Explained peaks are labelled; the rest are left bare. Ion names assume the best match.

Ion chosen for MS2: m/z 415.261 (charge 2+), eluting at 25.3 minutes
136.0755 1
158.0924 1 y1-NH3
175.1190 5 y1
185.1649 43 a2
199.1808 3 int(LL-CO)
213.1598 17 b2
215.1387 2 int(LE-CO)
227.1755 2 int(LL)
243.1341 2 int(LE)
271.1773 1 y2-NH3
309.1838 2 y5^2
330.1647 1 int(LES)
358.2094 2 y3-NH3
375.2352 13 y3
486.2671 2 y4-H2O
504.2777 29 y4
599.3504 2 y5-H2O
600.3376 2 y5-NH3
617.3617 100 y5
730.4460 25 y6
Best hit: VLLESLR
Certainty: 0.99
Competing matches: -
Modifications: none | Calculated mass: 828.5069 Da | Matched intensity: 99% | Bonds covered: 5 of 6 | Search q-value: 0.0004 | Source protein: Cytidyltransferase-related domain protein (Amuc_1591, B2ULM4) | Residues: 58-64 | Organism: Akkermansia muciniphila | Neutral mass: 828.507 Da | Stretches of unproven order: S5-L6

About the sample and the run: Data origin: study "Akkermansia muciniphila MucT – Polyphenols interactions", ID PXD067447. Taxon: Akkermansia muciniphila ATCC BAA-835. Proteins were subjected to digestion with trypsin. Fragmentation was carried out by HCD, with Orbitrap Exploris 480 as the instrument.